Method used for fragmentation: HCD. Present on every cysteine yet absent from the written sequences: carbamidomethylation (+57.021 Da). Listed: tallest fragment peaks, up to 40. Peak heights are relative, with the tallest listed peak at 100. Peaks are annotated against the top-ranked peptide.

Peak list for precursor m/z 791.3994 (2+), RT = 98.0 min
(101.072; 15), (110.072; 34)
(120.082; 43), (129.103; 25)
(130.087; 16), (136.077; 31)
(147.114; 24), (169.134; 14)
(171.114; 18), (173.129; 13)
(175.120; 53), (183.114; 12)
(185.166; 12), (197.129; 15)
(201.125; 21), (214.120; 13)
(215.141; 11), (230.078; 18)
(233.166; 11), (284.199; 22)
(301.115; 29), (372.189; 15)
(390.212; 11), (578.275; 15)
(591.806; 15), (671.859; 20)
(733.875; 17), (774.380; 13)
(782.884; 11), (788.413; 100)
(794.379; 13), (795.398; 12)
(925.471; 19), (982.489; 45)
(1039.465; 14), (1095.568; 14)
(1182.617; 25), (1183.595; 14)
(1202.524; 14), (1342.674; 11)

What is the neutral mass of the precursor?
1580.784 Da, from (m/z − 1.00728) × 2.

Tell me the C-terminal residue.
Arginine (R).

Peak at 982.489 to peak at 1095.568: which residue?
Gap of 113.079 observed, consistent with residue mass 113.084 for leucine or isoleucine (L/I).

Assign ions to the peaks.
y1 +R	175.120
y4 +SGA	390.212
y6 +GM	578.275
y8 +PI	788.413
y9 +H	925.471
y10 +G	982.489
y11 +L	1095.568
y12 +S	1182.617
y12^2+	591.806
y16^2+	733.875
b3 +N[Deamidated]GG	230.078
b4 +A	301.115
b9	794.379
precursor-NH3^2+	782.884
internal-AV	171.114
internal-SL-CO	173.129
internal-SL-H2O	183.114
internal-SL	201.125
immonium H	110.072

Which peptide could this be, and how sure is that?
1. N[Deamidated]GGAVSLGHPIGMSGAR | almost certain